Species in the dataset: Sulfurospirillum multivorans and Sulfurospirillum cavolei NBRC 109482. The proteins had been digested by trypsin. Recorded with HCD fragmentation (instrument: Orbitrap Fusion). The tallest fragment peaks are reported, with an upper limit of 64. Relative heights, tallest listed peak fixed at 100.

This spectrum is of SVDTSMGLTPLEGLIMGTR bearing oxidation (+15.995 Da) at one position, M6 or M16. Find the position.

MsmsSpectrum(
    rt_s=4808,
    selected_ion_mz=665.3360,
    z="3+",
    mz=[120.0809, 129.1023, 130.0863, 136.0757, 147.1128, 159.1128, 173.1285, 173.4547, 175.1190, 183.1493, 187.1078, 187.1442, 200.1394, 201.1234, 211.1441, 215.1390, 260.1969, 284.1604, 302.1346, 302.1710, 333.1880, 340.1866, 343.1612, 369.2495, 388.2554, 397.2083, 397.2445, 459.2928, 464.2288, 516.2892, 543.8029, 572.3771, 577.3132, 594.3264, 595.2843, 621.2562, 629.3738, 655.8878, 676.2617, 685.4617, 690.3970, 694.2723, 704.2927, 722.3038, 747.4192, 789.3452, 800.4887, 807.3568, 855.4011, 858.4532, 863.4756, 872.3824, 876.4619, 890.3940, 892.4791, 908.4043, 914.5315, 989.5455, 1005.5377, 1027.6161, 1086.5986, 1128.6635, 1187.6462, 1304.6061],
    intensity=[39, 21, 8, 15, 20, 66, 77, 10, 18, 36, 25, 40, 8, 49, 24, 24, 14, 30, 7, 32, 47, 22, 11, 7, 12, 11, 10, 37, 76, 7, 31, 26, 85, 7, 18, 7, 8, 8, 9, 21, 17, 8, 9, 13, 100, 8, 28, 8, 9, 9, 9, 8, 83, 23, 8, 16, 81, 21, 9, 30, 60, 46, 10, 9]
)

Localization to M6 is in line with y5 at 577.3132, y7 at 747.4192 and y8 at 876.4619; localization to M16 is not. The site is M6, and the peptide is written SVDTSM[Oxidation]GLTPLEGLIMGTR.

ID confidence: very strong, 99%
Fragment assignments:
| m/z | ion |
|---|---|
| 159.1128 | a2 |
| 175.1190 | y1 |
| 183.1493 | PL-CO internal |
| 187.1078 | b2 |
| 187.1442 | LT-CO internal |
| 211.1441 | PL internal |
| 215.1390 | LT internal |
| 302.1346 | b3 |
| 333.1880 | y3 |
| 340.1866 | PLE internal |
| 397.2083 | PLEG internal |
| 464.2288 | y4 |
| 543.8029 | y10^2 |
| 577.3132 | y5 |
| 594.3264 | y11^2 |
| 676.2617 | b7-H2O |
| 690.3970 | y6 |
| 694.2723 | b7 |
| 747.4192 | y7 |
| 789.3452 | b8-H2O |
| 807.3568 | b8 |
| 858.4532 | y8-H2O |
| 876.4619 | y8 |
| 890.3940 | b9-H2O |
| 908.4043 | b9 |
| 989.5455 | y9 |
| 1086.5986 | y10 |
| 1187.6462 | y11 |
| 1304.6061 | b13 |
Probably mixed in: SLTLNDLLAQIK, 2+, precursor 664.89. Ions: y1 147.1128, b2 201.1234, y2 260.1969, b3 302.1710, y3 388.2554, y4 459.2928, y5 572.3771, y6 685.4617, y7 800.4887, y8 914.5315, y9 1027.6161, y10 1128.6635